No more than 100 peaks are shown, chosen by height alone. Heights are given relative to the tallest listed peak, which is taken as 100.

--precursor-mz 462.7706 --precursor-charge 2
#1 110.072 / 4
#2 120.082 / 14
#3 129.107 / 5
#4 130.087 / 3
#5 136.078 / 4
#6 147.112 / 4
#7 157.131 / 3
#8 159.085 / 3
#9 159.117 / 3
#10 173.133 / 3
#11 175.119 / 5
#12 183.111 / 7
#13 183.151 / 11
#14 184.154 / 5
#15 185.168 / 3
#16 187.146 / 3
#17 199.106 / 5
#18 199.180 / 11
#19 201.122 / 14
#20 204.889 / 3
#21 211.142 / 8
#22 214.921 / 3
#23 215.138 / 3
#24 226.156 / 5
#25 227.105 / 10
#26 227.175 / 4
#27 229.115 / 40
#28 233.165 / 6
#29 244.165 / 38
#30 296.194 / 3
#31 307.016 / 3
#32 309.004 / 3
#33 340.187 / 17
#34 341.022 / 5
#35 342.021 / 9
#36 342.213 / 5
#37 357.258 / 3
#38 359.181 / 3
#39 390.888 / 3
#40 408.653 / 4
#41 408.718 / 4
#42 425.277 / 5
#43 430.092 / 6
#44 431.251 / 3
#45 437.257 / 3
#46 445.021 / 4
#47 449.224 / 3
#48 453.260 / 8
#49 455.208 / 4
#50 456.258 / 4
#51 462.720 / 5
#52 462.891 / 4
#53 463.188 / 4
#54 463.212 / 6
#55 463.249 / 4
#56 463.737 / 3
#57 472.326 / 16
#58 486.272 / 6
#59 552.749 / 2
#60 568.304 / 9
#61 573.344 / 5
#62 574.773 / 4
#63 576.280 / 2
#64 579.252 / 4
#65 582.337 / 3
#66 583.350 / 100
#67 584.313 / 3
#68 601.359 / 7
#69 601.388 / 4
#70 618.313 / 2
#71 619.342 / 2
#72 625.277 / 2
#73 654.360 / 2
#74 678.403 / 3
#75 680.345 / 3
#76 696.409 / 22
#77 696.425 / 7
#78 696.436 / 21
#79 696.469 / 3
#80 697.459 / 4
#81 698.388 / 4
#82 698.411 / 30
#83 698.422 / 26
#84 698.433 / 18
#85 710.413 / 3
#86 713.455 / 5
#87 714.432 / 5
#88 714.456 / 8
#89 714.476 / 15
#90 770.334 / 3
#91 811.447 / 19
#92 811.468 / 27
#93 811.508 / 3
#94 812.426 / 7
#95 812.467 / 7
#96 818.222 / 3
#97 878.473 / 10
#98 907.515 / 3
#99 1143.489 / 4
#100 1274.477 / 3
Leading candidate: LDLPEIPK
Assignment confidence: very strong
Mods: none | Formula: C43H73N9O13 | Explained intensity: 33% | Backbone bonds with an ion: 6 of 7
Identified fragments:
  147.112 y1
  244.165 y2
  583.350 y5
  696.425 y6
  811.447 y7
  229.115 b2
  568.304 b5
  130.087 y1-17
  226.156 y2-18
  678.403 y6-18
  201.122 a2
  340.187 int. LPE
  455.208 int. DLPE

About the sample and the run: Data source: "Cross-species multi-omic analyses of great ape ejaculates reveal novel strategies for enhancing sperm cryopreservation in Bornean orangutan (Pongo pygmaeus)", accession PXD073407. The study covers Pan troglodytes and Pongo pygmaeus. The protease here was trypsin. Spectrometer: Orbitrap Fusion.